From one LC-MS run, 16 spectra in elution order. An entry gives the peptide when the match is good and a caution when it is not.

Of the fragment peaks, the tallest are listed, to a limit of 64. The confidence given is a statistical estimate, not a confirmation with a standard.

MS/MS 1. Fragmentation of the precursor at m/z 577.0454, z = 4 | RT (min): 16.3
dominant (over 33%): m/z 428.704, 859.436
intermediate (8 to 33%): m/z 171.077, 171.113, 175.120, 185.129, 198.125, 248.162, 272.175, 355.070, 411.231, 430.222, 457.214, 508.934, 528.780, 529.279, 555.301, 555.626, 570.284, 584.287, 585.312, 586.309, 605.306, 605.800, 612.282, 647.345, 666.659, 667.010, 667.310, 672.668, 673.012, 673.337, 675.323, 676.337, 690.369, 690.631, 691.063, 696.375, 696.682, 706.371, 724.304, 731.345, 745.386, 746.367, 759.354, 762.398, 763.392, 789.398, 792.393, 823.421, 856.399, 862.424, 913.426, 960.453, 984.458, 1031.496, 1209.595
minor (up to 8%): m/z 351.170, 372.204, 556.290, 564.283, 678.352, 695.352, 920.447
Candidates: {"IASGRPYNPSMSKPD[Carbamidomethyl]GWGVTK": "20%", "IASGRPYNPSM[Carbamidomethyl]SKPDGWGVTK": "10%", "IASGRPYNPSMSK[Carbamidomethyl]PDGWGVTK": "5%"}
Annotation (best match): b2 185.129; y2 248.162; b8^2 430.222; y6 647.345; y12^2 675.323; b13^2 695.352; y20^3 731.345; b7 745.386; b8 859.436; y15^2 862.424

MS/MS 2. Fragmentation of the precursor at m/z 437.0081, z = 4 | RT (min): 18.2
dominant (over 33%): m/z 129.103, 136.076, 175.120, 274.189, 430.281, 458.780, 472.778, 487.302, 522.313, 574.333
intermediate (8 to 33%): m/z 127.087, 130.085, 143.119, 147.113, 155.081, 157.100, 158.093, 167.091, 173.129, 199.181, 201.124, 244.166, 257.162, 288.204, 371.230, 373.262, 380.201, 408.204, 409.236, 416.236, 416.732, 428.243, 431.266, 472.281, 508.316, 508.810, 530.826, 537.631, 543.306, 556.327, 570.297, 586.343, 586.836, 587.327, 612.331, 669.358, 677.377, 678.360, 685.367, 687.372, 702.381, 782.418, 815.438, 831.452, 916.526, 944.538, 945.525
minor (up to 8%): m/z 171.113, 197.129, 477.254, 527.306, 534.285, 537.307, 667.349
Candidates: {"[Carbamidomethyl]-VGGHLRPGIVQSGGVVR": "50%", "VGGH[Carbamidomethyl]LRPGIVQSGGVVR": "20%"}
Annotation (best match): a1 129.103; internal GI-CO 143.119; b1 157.100; y1-NH3 158.093; internal GI 171.113; y1 175.120; y2-NH3 257.162; y2 274.189; y3 373.262; b4 408.204; b8^2 416.236; y4 430.281; b9^2 472.778; y5 487.302; b10^2 522.313; y6-H2O 556.327; y6 574.333; b11^2 586.343; b14-NH3^2 678.360; y7-NH3 685.367; b9 944.538

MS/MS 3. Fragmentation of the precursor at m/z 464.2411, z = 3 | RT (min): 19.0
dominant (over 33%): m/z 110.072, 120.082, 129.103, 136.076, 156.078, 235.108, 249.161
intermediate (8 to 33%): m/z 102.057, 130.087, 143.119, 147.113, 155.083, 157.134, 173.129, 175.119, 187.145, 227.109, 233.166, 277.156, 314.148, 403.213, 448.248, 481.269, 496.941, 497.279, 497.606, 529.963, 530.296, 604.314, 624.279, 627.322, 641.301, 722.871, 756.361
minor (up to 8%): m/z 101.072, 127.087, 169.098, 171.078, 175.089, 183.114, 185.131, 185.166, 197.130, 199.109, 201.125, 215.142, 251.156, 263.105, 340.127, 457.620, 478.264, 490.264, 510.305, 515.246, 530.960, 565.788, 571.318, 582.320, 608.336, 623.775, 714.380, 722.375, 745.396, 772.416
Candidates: {"FITSSVEHDSIR": "70%"}
Annotation: E immonium 102.057; H immonium 110.072; F immonium 120.082; y1 175.119; a2 233.166; internal HDS 340.127; y4 490.264; y9^2 515.246; y5 627.322; y6 756.361

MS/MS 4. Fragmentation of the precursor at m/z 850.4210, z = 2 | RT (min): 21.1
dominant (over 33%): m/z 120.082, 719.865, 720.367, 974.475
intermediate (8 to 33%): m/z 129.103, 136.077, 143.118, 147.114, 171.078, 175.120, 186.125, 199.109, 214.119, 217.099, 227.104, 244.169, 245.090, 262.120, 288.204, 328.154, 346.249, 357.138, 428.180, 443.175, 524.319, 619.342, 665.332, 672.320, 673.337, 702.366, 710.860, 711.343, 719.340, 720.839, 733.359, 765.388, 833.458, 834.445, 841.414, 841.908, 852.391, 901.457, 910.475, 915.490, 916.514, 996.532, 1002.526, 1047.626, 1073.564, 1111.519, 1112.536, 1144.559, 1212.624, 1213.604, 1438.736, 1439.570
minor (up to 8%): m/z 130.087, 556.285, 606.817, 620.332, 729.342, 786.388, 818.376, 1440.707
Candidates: {"FNPETDYLTGTDGK[Methyl]K": "85%"}
Modifications: methylation on K14 | Error: +10.2 ppm | Cleavages seen: 8 of 14 | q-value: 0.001
Annotation: F immonium 120.082; y1-H2O 129.103; y1-NH3 130.087; Y immonium 136.077; y1 147.114; b2-NH3 245.090; b2 262.120; internal PET 328.154; y3 346.249; y10^2 556.285; y11^2 606.817; y6 619.342; y7-H2O 702.366; y13-H2O^2 710.860; y13-NH3^2 711.343; y13^2 719.865; y13^2 iso1 720.367; y8 833.458; precursor-H2O^2 841.414; precursor-NH3^2 841.908; y9 996.532; y11 1212.624; y13 1438.736

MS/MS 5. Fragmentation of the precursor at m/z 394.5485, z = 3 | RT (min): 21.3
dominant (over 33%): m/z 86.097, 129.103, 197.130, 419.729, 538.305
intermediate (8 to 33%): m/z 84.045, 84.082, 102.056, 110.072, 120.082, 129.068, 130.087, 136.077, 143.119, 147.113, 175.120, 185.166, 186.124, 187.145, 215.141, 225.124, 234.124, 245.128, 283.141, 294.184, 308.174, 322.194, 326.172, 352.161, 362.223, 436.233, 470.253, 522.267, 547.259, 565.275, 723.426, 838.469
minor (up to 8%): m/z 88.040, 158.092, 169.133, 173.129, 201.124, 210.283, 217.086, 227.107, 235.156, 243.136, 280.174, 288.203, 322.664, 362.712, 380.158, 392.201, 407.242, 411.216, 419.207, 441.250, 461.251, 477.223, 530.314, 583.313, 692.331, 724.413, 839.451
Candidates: {"EITN[Deamidated]GKPFFK": "98%"}
Modifications: deamidation on N4 | Error: +9.2 ppm | Cleavages seen: 7 of 9 | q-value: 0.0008
Annotation: E-H2O immonium 84.045; K-NH3 immonium 84.082; L/I immonium 86.097; a1 102.056; F immonium 120.082; y1-H2O 129.103; y1-NH3 130.087; y1 147.113; a2 215.141; b2-H2O 225.124; b2 243.136; y2 294.184; b6^2 322.664; b3-H2O 326.172; internal PFF 392.201; y7-NH3^2 411.216; y7^2 419.729; y3 441.250; y8-H2O^2 461.251; y8^2 470.253; y4 538.305; y6 723.426

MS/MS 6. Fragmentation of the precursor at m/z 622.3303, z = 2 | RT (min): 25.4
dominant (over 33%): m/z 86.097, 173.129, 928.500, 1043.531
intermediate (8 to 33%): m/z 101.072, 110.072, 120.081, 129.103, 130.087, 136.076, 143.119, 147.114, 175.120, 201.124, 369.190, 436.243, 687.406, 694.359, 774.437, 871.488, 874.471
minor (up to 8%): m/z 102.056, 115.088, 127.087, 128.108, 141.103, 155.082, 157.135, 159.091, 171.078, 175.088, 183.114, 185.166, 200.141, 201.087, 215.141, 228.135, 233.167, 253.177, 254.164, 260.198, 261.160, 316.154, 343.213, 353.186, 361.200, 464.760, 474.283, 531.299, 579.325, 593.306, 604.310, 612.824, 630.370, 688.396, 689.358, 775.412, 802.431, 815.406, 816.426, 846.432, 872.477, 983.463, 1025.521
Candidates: {"TVDGPSGK[Formyl]LWR": "90%"}
Modifications: formylation on K8 | Error: +8.3 ppm | Cleavages seen: 9 of 10 | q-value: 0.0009
Annotation: L/I immonium 86.097; internal GP-CO 127.087; internal GP 155.082; W immonium 159.091; a2 173.129; y1 175.120; b2-H2O 183.114; b2 201.124; b3 316.154; y2 361.200; y7^2 436.243; y8^2 464.760; y3 474.283; y4 630.370; y5 687.406; y6 774.437; y7 871.488; y8 928.500; y9-H2O 1025.521; y9 1043.531

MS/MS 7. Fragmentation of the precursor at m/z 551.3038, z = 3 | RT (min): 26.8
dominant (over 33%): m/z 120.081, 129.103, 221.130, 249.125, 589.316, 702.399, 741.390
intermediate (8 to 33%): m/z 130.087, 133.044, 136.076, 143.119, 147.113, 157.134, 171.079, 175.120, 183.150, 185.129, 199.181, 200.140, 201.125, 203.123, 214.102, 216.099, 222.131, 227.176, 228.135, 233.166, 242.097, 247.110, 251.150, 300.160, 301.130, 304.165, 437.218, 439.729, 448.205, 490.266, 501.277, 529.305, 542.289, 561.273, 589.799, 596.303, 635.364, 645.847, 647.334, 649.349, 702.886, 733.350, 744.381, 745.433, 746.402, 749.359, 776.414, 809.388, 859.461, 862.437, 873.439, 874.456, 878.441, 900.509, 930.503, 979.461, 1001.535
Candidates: no peptide assigned

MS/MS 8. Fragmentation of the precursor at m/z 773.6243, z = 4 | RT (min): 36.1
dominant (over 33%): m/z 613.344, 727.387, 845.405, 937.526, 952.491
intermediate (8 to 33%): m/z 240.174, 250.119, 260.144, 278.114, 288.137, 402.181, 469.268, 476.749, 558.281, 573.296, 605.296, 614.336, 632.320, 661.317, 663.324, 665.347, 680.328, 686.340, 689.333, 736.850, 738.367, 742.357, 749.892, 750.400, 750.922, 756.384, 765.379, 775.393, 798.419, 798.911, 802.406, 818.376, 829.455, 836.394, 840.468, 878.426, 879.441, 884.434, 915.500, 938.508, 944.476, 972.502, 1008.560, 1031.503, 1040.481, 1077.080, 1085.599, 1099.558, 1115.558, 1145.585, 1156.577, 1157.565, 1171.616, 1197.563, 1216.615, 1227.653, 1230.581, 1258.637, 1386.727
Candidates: {"WTTAPK[Methyl]PTMADELYNQDYPIHSVEDR": "25%"}
Annotation: a2 260.144; b2 288.137; y8^2 476.749; y9^2 558.281; y5 605.296; b12-H2O^2 663.324; y12^2 736.850; y6 742.357; y13^2 818.376; y8 952.491; b10 1099.558; y9 1115.558; b11-NH3 1197.563; y10 1230.581

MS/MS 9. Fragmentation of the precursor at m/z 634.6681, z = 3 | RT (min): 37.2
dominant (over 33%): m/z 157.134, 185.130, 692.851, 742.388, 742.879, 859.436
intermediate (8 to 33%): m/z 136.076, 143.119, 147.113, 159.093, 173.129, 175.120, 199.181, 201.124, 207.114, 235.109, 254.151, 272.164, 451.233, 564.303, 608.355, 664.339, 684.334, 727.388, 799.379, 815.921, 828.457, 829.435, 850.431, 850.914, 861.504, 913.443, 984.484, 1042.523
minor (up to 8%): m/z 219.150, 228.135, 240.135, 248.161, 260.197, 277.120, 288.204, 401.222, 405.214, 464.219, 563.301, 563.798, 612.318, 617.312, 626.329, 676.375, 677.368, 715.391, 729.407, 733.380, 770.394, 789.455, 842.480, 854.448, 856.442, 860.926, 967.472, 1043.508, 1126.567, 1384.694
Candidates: {"AISFVGSNK[Methyl]AGEYIFER": "90%"}
Modifications: methylation on K9 | Error: +7.4 ppm | Cleavages seen: 11 of 16 | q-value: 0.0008
Annotation: Y immonium 136.076; a2 157.134; internal IS-CO 173.129; y1 175.120; b2 185.130; internal IS 201.124; internal SF-CO 207.114; internal SF 235.109; b3-H2O 254.151; b3 272.164; internal FE 277.120; b4-H2O 401.222; y3 451.233; y9^2 563.798; y9^2 iso1 564.303; y11^2 664.339; y12-NH3^2 684.334; y12^2 692.851; y5 727.388; y13-H2O^2 733.380; y13^2 742.388; y14^2 815.921; y15-H2O^2 850.431; y15-NH3^2 850.914; y15^2 859.436; y7 913.443; y8 984.484; y12 1384.694

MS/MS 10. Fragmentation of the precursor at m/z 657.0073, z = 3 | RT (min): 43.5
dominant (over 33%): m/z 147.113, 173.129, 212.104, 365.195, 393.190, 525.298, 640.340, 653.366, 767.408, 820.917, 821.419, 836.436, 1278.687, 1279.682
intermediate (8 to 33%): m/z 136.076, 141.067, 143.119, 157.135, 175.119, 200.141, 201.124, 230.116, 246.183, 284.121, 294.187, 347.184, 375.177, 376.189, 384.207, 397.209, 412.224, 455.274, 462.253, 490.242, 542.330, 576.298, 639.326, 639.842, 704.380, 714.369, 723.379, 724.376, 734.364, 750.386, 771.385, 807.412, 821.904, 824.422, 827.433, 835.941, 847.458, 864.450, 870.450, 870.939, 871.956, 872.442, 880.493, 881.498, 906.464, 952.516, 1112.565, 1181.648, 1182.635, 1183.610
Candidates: unknown

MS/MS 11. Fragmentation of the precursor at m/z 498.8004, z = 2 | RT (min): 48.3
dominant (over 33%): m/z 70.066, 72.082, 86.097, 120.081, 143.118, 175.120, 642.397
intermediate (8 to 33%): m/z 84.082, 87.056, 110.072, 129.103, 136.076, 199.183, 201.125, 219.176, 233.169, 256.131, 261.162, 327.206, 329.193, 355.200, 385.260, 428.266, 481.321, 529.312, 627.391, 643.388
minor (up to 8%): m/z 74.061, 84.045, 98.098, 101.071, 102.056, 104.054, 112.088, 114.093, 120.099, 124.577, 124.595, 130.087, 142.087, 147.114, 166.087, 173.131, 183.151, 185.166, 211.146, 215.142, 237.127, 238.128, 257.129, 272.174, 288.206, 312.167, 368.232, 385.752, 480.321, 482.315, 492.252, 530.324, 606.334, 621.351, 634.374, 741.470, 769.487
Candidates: {"[Formyl]-LNVITVGPR": "90%"}
Modifications: formylation on the N-terminus | Error: +9.9 ppm | Cleavages seen: 8 of 8 | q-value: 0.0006
Annotation: P immonium 70.066; V immonium 72.082; T immonium 74.061; L/I immonium 86.097; N immonium 87.056; R-NH3 immonium 112.088; a1 114.093; b1 142.087; internal TV-CO 173.131; y1 175.120; internal TV 201.125; internal IT 215.142; b2 256.131; y2 272.174; y3-NH3 312.167; a3 327.206; y3 329.193; b3 355.200; y4 428.266; y5 529.312; y6 642.397; y7 741.470

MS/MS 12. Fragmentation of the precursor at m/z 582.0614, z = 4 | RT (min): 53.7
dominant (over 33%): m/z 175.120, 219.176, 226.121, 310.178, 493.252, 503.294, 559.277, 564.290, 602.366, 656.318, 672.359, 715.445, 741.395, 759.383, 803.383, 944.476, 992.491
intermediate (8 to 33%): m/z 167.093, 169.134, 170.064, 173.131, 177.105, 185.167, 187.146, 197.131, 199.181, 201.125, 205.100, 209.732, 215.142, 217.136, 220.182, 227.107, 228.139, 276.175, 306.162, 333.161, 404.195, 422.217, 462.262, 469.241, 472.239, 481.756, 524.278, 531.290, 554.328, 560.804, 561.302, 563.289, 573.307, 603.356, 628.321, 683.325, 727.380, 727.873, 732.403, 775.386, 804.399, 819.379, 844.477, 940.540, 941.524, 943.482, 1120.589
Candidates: {"SAEK[Methyl]EISLWFKPEELVDYK": "25%", "SAE[Methyl]KEISLWFKPEELVDYK": "10%", "SAEKE[Methyl]ISLWFKPEELVDYK": "10%"}
Annotation (best match): y2 310.178; y4 524.278; b5 559.277; y9^2 560.804; y9^2 iso1 561.302; b6 672.359; internal PEELVD 683.325; y11^2 727.380; b7-H2O 741.395; b7 759.383; y8 992.491; y9 1120.589

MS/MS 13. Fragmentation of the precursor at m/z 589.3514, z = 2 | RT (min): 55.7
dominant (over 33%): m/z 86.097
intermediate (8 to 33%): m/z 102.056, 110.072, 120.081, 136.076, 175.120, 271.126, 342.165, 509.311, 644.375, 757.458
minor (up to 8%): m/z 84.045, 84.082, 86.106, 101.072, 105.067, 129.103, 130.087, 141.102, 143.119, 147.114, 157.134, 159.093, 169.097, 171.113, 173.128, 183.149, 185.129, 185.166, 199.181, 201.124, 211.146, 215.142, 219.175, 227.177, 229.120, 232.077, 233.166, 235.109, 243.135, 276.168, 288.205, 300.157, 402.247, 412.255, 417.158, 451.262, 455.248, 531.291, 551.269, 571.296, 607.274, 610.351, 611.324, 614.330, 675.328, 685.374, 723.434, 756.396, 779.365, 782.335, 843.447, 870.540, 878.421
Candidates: {"[Formyl]-LEAIITPPPAK": "90%"}
Modifications: formylation on the N-terminus | Error: +10.9 ppm | Cleavages seen: 7 of 10 | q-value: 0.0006
Annotation: E-H2O immonium 84.045; K-NH3 immonium 84.082; L/I immonium 86.097; E immonium 102.056; y1-H2O 129.103; y1-NH3 130.087; y1 147.114; y2-NH3 201.124; a2 243.135; b2 271.126; b3 342.165; y4 412.255; b4 455.248; y5 509.311; y6 610.351; y7 723.434

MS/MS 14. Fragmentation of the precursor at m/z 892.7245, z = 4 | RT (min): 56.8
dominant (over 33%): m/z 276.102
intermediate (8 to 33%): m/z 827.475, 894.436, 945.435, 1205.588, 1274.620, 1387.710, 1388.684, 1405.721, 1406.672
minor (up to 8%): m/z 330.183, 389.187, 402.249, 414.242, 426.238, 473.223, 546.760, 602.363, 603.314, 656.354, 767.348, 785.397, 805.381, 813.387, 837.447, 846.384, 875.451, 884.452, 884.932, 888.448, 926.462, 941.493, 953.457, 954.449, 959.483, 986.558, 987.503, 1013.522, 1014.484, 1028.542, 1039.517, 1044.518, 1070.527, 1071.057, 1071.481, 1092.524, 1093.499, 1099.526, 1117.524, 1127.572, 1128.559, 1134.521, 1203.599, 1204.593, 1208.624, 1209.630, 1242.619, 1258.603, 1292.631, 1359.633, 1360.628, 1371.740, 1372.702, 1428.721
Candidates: {"LITKPQNLNDAYGPPSNFLEIDVSNPQTVGVGR[Methyl]": "35%"}
Annotation: y4 402.249; y8^2 414.242; y6 602.363; y8 827.475; precursor-NH3^4 888.448; y19-NH3^2 1013.522; y10 1028.542; b12 1371.740; b13 1428.721

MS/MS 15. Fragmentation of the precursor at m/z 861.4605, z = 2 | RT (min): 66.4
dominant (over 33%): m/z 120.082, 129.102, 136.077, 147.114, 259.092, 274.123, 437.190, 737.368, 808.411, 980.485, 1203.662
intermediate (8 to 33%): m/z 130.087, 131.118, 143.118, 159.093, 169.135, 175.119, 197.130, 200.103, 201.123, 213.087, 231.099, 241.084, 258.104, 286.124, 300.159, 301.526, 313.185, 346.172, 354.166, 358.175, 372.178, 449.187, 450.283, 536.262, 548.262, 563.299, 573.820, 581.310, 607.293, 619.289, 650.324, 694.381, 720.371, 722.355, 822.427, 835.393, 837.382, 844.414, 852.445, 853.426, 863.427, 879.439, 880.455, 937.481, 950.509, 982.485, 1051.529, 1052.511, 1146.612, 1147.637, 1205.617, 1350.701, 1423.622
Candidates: {"EEIFGPVQQIMK[Formyl]FK": "85%"}
Modifications: formylation on K12 | Error: +12.0 ppm | Cleavages seen: 7 of 13 | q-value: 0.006
Annotation: F immonium 120.082; y1-H2O 129.102; y1-NH3 130.087; y1 147.114; a2 231.099; b2-H2O 241.084; b2 259.092; b3-H2O 354.166; b3 372.178; y4-H2O 563.299; y9^2 573.820; y4 581.310; precursor-H2O^2 852.445; y7 950.509; y9 1146.612; y10 1203.662; y11 1350.701

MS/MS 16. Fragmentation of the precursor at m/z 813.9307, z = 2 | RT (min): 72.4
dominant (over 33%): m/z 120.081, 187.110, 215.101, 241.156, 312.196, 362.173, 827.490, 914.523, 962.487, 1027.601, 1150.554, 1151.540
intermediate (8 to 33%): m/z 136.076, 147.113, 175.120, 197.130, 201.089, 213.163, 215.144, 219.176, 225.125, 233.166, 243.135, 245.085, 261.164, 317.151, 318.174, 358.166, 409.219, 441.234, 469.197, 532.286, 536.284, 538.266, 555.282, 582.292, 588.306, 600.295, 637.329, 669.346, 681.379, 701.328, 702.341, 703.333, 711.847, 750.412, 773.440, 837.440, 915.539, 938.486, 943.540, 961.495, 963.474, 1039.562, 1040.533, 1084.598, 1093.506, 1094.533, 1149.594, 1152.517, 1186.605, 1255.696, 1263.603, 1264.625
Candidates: {"[Formyl]-LVAEFTTSLTNFQK": "90%"}
Modifications: formylation on the N-terminus | Error: +10.3 ppm | Cleavages seen: 10 of 13 | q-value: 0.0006
Annotation: F immonium 120.081; y1 147.113; a2 213.163; b2 241.156; b3 312.196; b4 441.234; y4 536.284; b5 588.306; y5 637.329; y6 750.412; y7 837.440; y8 938.486; y9 1039.562; y10 1186.605

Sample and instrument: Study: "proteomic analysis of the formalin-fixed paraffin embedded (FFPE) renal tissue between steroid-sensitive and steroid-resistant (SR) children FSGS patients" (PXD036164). Organism(s): Homo sapiens. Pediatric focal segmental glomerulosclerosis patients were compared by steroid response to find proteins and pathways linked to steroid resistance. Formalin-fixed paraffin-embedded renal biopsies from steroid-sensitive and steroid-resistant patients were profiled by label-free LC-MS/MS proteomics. Cleavage enzyme: trypsin. Fragmentation by HCD; spectra measured on Q Exactive HF.